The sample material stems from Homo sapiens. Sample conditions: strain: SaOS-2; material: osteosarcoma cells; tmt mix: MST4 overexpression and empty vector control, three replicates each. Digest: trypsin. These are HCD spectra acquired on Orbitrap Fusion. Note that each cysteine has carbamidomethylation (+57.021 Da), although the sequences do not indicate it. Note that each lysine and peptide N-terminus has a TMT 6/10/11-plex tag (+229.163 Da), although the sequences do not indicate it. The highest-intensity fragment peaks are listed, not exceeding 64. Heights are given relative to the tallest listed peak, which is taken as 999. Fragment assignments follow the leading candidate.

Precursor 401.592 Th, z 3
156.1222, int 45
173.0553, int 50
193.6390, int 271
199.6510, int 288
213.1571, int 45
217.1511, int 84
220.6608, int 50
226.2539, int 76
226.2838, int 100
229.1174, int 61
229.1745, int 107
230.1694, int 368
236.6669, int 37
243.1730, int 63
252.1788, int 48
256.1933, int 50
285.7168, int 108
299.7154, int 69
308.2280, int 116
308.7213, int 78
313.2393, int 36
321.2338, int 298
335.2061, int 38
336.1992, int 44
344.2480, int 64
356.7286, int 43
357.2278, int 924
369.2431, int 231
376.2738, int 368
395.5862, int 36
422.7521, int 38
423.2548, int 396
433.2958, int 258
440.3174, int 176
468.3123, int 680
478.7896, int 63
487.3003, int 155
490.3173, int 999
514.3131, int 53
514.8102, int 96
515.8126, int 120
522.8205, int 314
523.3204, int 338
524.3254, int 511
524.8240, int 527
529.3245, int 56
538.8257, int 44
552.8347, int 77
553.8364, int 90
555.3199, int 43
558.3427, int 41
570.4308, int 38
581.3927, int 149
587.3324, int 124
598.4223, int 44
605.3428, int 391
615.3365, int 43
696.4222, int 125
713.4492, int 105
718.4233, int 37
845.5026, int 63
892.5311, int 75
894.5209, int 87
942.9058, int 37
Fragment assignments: y1 (376.2738), y2 (433.2958), y2^2 (217.1511), y3 (490.3173), y4 (605.3428), y5 (718.4233), b1^2 (193.6390), b2^2 (243.1730), b3 (598.4223), b3^2 (299.7154), b4 (713.4492), b4^2 (357.2278), y4-H2O (587.3324), b2-NH3 (468.3123), b3-NH3 (581.3927), b4-NH3 (696.4222), a3 (570.4308), precursor-H2O^3 (395.5862), int DG (173.0553), int VL (213.1571), int LD (229.1174), cleaved tag (230.1694)
Top candidate: RVLDGGK
Est. probability: 99%
Calculated mass: 1201.7549 Da
Matched intensity: 50%
Backbone bonds with an ion: 6 of 6
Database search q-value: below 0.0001
Protein match: Integrin beta-4 (ITGB4, P16144)
Species: Homo sapiens
Observed mass: 1201.754 Da